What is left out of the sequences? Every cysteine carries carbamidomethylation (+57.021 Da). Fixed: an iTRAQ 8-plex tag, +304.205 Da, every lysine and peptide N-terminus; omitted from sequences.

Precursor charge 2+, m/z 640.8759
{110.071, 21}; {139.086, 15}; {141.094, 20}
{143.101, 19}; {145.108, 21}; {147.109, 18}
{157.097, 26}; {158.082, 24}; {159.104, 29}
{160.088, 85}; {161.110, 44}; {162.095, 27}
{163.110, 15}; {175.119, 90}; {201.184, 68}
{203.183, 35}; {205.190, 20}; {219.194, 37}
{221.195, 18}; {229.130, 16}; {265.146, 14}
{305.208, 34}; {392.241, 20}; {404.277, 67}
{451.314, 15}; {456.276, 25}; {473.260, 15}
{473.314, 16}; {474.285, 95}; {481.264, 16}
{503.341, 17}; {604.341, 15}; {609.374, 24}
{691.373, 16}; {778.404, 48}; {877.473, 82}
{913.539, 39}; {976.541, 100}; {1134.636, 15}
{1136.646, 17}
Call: VVSSASSLAR
Assignment confidence: 0.99
Formula: C47[13C]7H97N16[15N]O18 | Error: -2.4 ppm | Explained intensity: 25% | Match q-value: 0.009 | Protein match: Ubiquitin-like protein (sUbi, B7FW51) | Location: 121-130 | Measured neutral mass: 1279.737 Da | Order taken from the database: A5-A9
Labelled peaks:
y1: 175.119
y2-NH3: 229.130
b1: 404.277
y6: 604.341
y7: 691.373
y8: 778.404
y9: 877.473

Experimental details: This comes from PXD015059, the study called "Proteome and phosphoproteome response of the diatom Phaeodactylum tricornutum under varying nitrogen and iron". Sample organism: Phaeodactylum tricornutum. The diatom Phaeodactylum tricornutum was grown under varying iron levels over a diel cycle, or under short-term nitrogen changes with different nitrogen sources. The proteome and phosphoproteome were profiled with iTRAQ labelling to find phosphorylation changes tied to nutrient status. Experimental condition: material: cells. The digesting enzyme was trypsin. Spectrometer: LTQ Orbitrap Velos.